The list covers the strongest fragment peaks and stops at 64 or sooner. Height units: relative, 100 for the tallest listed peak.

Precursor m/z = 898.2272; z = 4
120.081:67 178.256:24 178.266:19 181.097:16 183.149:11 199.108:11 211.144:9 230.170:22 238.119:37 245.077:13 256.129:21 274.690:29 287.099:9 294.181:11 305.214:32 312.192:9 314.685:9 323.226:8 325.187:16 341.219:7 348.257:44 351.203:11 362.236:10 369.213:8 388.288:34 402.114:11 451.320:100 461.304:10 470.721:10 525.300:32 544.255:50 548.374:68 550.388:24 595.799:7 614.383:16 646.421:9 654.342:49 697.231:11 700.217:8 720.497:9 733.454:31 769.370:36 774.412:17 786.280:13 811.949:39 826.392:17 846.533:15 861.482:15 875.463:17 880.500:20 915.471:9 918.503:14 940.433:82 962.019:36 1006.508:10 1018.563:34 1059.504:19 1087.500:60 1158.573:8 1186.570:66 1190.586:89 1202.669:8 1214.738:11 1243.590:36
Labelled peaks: 120.081 imm(F); 181.097 PT-H2O internal; 199.108 PT internal; 238.119 GPT-H2O internal; 245.077 EN(deam) internal; 256.129 GPT internal; 287.099 N(deam)GN internal; 294.181 PTI-H2O internal; 305.214 intact tag; 312.192 PTI internal; 362.236 b1; 369.213 GPTI internal; 451.320 y1; 525.300 b2; 595.799 y7++; 614.383 y2; 646.421 NVK(tmtpro) internal; 654.342 b3; 733.454 SNVK(tmtpro) internal; 769.370 b4; 774.412 y3; 811.949 y8++; 826.392 b5; 861.482 y9++; 875.463 y4; 918.503 y10++; 940.433 b6; 962.019 y11++; 1006.508 y5; 1018.563 y12++; 1059.504 a7; 1087.500 b7; 1158.573 a8; 1186.570 b8; 1190.586 y7; 1202.669 y16++; 1243.590 b9
Peptide candidates:
  (tmtpro)-GYEN(deam)GNFVGPTIISNVK(tmtpro)PSMTC(cam)YK(tmtpro) (99%)
PTMs: a TMTpro tag on the N-terminus, deamidation on N4, a TMTpro tag on K17, carbamidomethylation on C22 and a TMTpro tag on K24
Chemical formula: C142[13C]21H256N32[15N]6O47S2
Calculated monoisotopic mass: 3588.8778 Da
Precursor error: +0.5 ppm
Cleavages seen: 20 of 23
Species: Mus musculus

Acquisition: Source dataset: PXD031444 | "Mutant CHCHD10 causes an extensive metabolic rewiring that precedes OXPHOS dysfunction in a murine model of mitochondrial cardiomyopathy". Source organism: Mus musculus. Recorded for this sample: material: heart. Enzyme: trypsin. Fragmentation was carried out by HCD, with Orbitrap Fusion Lumos as the instrument.